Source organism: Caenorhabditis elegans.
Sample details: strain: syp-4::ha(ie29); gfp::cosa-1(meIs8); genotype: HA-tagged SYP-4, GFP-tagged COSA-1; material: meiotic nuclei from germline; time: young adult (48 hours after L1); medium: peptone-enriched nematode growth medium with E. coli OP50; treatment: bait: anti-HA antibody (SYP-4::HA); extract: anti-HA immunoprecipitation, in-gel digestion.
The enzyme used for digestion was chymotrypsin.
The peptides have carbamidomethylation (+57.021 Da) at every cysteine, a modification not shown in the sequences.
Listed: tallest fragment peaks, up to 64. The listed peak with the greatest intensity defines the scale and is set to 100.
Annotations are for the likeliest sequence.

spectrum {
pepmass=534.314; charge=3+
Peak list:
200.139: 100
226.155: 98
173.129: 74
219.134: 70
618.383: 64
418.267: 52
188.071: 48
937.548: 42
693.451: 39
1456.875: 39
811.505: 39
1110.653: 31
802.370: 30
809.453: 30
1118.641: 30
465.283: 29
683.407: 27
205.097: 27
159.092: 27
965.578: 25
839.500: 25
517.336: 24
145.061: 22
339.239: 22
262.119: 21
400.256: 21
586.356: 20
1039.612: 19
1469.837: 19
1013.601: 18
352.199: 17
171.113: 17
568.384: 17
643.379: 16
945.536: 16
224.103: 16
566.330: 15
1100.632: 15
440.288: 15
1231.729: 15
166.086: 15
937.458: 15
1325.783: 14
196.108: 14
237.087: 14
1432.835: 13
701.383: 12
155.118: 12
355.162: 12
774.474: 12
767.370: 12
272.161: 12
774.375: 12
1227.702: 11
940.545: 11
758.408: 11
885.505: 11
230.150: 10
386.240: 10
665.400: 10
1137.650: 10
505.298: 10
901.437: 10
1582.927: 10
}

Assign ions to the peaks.
y2 219.134, y4 418.267, y5 517.336, y6 618.383, y8 774.474, y11 1118.641, y12 1231.729, y14 1456.875, b2 145.061, b15 1469.837, y4-H2O 400.256, y11-H2O 1100.632, b3-H2O 224.103, b4-H2O 352.199, b5-H2O 465.283, b6-H2O 566.330, b8-H2O 809.453, internal TVA 272.161, internal PKI 339.239, internal VAKS 386.240, internal PKIT 440.288, internal PKITK 568.384, internal PKITKD 683.407

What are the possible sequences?
GSPKITKDGVTVAKSI - high, 99%

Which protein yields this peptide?
Chaperonin homolog Hsp-60, mitochondrial (hsp-60, P50140), residues 60 to 75.